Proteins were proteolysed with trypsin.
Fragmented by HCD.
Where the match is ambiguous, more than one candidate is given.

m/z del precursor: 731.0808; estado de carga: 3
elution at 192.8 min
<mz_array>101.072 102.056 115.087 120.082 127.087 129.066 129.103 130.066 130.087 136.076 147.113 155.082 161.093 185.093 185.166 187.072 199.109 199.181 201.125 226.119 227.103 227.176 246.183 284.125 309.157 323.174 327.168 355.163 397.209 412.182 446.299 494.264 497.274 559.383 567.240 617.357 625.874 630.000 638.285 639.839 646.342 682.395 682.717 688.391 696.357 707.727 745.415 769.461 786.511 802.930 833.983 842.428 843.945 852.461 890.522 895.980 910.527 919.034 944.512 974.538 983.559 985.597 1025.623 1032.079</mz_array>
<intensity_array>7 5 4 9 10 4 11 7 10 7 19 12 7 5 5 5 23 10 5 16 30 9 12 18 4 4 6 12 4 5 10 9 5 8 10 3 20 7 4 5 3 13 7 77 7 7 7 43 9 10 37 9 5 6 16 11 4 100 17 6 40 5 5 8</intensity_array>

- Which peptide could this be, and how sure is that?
  AGPEGIEPRGEIAQNLLSLVK
Match confidence: 99%

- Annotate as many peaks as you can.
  {"919.034": "y17^2", "688.391": "y19^3", "769.461": "y14^2", "983.559": "y18^2", "833.983": "y15^2", "227.103": "internal-PE", "199.109": "internal-PE-28", "147.113": "y1", "284.125": "internal-GPE", "890.522": "y16^2", "226.119": "b3", "355.163": "b4", "246.183": "y2", "155.082": "internal-GP", "129.103": "y1-18", "130.087": "y1-17", "446.299": "y4", "199.181": "internal-LL-28", "127.087": "internal-GP-28", "227.176": "internal-LL", "786.511": "y7", "1032.079": "y19^2", "559.383": "y5", "101.072": "a2", "327.168": "a4", "187.072": "internal-EG", "412.182": "b5", "201.125": "internal-LS", "102.056": "Imm-E", "397.209": "internal-PEGI", "129.066": "b2", "910.527": "y17-17^2"}